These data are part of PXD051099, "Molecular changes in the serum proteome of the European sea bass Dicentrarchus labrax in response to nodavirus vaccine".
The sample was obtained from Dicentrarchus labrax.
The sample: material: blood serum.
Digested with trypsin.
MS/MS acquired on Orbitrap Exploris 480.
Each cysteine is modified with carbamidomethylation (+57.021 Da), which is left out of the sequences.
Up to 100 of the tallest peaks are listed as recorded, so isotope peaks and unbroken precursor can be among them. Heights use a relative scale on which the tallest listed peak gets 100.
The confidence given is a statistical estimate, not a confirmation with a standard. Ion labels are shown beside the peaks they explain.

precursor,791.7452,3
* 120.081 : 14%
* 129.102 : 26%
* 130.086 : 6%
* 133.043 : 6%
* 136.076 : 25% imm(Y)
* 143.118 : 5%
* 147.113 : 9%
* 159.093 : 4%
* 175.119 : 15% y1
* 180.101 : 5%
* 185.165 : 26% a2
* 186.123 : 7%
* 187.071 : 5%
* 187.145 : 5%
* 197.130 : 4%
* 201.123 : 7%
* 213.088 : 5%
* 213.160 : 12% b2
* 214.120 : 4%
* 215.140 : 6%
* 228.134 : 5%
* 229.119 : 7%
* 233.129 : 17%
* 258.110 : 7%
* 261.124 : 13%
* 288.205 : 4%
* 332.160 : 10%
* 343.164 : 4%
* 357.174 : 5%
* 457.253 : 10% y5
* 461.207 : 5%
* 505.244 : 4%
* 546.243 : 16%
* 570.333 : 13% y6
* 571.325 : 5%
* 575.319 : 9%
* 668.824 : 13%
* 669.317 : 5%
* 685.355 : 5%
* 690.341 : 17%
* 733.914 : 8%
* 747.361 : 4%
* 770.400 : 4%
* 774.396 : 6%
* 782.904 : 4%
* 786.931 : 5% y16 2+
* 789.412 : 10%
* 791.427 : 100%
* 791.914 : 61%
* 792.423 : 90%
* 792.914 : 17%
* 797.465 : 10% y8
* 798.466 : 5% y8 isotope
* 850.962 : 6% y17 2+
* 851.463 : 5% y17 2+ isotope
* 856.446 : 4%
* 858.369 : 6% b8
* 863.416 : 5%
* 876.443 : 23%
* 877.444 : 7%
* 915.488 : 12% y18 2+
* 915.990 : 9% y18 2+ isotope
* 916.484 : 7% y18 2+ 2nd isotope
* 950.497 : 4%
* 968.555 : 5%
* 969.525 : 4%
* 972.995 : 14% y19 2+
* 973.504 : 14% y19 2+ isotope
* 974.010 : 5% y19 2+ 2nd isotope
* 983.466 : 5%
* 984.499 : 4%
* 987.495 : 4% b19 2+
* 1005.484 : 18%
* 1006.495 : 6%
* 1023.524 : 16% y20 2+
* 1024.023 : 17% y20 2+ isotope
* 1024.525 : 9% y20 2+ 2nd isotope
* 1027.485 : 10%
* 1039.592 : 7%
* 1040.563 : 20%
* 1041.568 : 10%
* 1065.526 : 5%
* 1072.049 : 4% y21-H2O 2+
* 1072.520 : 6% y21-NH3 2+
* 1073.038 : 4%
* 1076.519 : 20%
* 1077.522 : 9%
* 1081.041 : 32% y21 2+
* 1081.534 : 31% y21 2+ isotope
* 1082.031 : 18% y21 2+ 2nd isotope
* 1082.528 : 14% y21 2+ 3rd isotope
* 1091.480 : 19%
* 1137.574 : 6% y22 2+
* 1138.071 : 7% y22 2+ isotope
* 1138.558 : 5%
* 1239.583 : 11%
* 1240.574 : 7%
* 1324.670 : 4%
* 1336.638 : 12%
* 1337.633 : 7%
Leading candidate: VLDTN[+0.9840]EQGRTAGYGINILGAGPR 0.99
Chemical formula: C101H165N31O35
Precursor error: +2.2 ppm
Explained intensity: 31%
Cleavages seen: 13 of 22
From protein: Complement component C9 (A0A8C4F532)
Position in protein: 203-225
Observed mass: 2372.214 Da
Order not shown by the fragments: R9-I15, N16-I17, A20-P22